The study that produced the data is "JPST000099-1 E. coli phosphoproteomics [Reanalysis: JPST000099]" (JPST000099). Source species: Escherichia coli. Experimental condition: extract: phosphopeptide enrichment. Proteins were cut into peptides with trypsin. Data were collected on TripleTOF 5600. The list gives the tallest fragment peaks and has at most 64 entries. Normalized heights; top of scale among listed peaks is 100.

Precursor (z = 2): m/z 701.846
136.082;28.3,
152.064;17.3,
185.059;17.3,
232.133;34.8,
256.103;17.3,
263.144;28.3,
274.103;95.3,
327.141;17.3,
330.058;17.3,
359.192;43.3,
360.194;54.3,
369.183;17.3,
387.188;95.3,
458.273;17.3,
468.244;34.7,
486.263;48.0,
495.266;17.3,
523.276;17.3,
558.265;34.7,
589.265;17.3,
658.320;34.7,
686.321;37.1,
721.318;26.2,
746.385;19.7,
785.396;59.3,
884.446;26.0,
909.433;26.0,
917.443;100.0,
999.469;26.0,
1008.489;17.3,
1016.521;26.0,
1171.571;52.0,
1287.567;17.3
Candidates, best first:
* DSAIVPVYYYVN	99%
Mods: none
Chemical formula: C67H95N13O20
Calculated monoisotopic mass: 1401.6816 Da
Explained intensity: 68%
Bonds covered: 7 of 11
Stretches of unproven order: D1-A3, P6-V7, V11-N12
What each peak is:
  232.133 y2 +VN
  558.265 y4 +YY
  721.318 y5 +Y
  917.443 y7 +PV
  1016.521 y8 +V
  274.103 b3 +DSA
  387.188 b4 +I
  486.263 b5 +V
  1008.489 b9
  1171.571 b10 +Y
  999.469 y8-NH3
  185.059 b2-H2O
  369.183 b4-H2O
  468.244 b5-H2O
  359.192 a4
  360.194 int(PVY)
  589.265 int(VYYY)
  686.321 int(PVYYY)